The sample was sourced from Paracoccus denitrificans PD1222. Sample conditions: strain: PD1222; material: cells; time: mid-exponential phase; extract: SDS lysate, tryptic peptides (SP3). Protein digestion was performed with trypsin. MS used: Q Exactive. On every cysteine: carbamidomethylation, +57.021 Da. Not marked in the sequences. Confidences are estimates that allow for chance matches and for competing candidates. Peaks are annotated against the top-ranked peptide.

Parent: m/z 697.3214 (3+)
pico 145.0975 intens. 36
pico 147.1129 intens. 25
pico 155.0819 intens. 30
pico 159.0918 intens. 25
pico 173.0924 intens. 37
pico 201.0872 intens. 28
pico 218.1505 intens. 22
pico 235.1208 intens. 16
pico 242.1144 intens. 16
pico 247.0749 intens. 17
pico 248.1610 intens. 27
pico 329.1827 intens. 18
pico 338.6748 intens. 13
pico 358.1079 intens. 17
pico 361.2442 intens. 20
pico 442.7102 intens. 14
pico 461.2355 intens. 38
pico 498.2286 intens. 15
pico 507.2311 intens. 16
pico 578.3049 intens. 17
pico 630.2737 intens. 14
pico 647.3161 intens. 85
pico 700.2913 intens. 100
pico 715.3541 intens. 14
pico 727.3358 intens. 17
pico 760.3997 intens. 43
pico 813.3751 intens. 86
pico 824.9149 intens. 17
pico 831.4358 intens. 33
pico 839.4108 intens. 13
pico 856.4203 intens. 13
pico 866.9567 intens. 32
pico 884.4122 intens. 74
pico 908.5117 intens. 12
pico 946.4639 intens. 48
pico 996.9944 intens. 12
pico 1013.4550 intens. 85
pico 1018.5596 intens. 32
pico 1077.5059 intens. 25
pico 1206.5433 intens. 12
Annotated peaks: {"y1": 147.1129, "imm. W": 159.0918, "internal AE-CO": 173.0924, "internal AE": 201.0872, "y2": 218.1505, "internal MD": 247.0749, "y3-H2O": 329.1827, "b8²⁺": 442.7102, "y4": 461.2355, "b4": 498.2286, "b9²⁺": 507.2311, "y5": 647.3161, "b6": 700.2913, "y6": 760.3997, "b7": 813.3751, "y7": 831.4358, "a8": 856.4203, "b8": 884.4122, "y8": 946.4639, "b9": 1013.4550, "y9": 1077.5059, "y10": 1206.5433}
Candidate: RPEDSDLAEMDALWNEAK
Conf.: high, 99%
Lower-ranked matches: none close
Elemental formula: C88H136N24O33S
Calculated mass: 2088.9422 Da
Precursor mass error: +0.1 ppm
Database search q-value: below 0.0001
Protein match: Nucleoside triphosphate pyrophosphohydrolase (Pden_1418, A1B1X5)
Residues: 261-278
Order taken from the database: R1-D4, S5-D6, N15-E16